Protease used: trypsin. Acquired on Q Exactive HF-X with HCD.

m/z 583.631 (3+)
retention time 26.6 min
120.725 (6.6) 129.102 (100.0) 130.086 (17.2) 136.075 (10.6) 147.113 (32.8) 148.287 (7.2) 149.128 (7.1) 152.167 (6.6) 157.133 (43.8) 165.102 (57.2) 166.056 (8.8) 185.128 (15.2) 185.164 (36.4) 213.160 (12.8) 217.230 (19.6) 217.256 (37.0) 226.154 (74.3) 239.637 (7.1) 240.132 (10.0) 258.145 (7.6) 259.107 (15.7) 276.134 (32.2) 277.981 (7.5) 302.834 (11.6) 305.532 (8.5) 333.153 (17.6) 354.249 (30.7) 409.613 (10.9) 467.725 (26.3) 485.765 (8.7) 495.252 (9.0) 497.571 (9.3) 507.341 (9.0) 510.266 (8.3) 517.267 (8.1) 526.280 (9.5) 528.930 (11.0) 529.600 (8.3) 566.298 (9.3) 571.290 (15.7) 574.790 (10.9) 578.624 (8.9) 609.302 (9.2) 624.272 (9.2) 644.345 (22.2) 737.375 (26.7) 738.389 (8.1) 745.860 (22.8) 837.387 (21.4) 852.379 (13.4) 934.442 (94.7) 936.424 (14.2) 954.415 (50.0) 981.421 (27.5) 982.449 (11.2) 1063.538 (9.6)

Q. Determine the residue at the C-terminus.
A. Lysine [K].

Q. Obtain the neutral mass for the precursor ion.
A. 1747.871 Da [(m/z − 1.00728) × 3].

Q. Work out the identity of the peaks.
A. 147.113 -> y1 +K; 495.252 -> y4 +GYQ; 609.302 -> y5 +N; 837.387 -> y7 +PM; 934.442 -> y8 +P; 467.725 -> y8^2; 644.345 -> y11^2 +PKK; 737.375 -> y13^2 +GE; 276.134 -> b2 +FQ; 333.153 -> b3 +G; 129.102 -> y1-H2O; 130.086 -> y1-NH3; 258.145 -> y2-NH3; 259.107 -> b2-NH3; 354.249 -> internal-PKK; 136.075 -> imm Y

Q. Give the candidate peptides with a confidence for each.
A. FQGEPKKPPMNGYQK
Confidence: 99%
Lower-ranked matches: none

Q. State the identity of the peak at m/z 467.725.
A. What appears at m/z 467.725 is y8^2, namely the last 8 residues (PPMNGYQK), charge 2+.

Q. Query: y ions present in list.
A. y1, y4, y5, y7, y8, y11 and y13.